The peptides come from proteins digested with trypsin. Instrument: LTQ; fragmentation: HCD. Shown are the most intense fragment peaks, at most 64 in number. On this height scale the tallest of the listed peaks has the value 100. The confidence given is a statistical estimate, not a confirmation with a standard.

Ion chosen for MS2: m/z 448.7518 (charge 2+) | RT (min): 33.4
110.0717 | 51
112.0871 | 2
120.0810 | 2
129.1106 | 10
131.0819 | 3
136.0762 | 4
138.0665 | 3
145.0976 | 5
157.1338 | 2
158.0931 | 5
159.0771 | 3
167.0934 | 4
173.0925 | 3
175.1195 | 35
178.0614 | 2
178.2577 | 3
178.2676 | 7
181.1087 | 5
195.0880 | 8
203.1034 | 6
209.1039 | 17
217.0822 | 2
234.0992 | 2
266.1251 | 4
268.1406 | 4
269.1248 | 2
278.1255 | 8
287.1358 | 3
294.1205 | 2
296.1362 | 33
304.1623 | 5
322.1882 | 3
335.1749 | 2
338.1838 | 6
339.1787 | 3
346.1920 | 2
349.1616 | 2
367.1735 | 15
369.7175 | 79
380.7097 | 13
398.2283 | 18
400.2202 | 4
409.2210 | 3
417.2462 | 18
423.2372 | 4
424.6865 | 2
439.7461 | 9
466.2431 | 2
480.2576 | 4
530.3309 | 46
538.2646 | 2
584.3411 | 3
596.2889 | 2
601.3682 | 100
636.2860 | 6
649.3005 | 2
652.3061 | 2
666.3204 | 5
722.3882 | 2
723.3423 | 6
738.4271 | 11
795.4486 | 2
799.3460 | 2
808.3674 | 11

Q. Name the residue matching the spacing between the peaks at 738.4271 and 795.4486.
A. For a gap of 57.0215, the match is glycine (G), with residue mass 57.0215.

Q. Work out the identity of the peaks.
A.
601.3682: y(5)
369.7175: y(6) 2+
110.0717: imm(H)
530.3309: y(4)
175.1195: y(1)
296.1362: b(3)
417.2462: y(3)
398.2283: y(7) 2+
209.1039: internal-HA
367.1735: b(4)
738.4271: y(6)
439.7461: precursor-H2O 2+
195.0880: internal-GH
278.1255: b(3)-H2O
181.1087: internal-HA-CO
158.0931: y(1)-NH3
304.1623: y(2)
480.2576: b(5)
400.2202: y(3)-NH3
268.1406: a(3)
167.0934: internal-GH-CO
266.1251: internal-GHA
159.0771: b(2)
131.0819: a(2)
339.1787: a(4)
287.1358: y(2)-NH3
322.1882: internal-HAI
584.3411: y(5)-NH3
795.4486: y(7)
722.3882: b(7)
112.0871: imm(R-NH3)
349.1616: b(4)-H2O

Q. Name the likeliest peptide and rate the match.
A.
1) TGHAILER (confident, 99%)

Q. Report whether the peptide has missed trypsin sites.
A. It has none.